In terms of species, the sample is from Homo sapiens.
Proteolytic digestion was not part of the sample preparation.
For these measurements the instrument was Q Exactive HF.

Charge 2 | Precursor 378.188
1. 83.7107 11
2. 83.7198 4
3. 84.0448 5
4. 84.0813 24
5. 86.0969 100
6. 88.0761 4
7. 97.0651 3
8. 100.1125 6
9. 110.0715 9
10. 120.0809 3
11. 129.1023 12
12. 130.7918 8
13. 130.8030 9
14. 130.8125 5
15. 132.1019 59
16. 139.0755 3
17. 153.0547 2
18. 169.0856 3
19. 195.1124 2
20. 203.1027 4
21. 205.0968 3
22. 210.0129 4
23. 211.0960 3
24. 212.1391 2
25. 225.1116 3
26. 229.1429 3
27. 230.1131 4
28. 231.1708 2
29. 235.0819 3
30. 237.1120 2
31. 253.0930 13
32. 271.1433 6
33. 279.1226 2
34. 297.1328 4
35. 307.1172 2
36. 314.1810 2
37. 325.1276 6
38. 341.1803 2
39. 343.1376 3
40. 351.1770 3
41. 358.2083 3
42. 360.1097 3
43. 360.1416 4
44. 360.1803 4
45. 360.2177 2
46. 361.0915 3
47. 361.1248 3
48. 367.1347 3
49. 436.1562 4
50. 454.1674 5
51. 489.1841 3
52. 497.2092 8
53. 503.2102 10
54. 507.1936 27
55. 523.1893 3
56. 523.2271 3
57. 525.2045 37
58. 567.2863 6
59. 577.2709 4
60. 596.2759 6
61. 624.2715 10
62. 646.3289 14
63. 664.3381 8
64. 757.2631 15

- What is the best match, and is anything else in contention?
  {"DHGGSAVL": "confident"}

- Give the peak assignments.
  * 86.0969 = Imm-L/I
* 110.0715 = Imm-H
* 132.1019 = y1
* 231.1708 = y2
* 235.0819 = b2-H2O
* 253.0930 = b2
* 367.1347 = b4
* 436.1562 = b5-H2O
* 454.1674 = b5
* 497.2092 = a6
* 507.1936 = b6-H2O
* 525.2045 = b6
* 596.2759 = a7
* 624.2715 = b7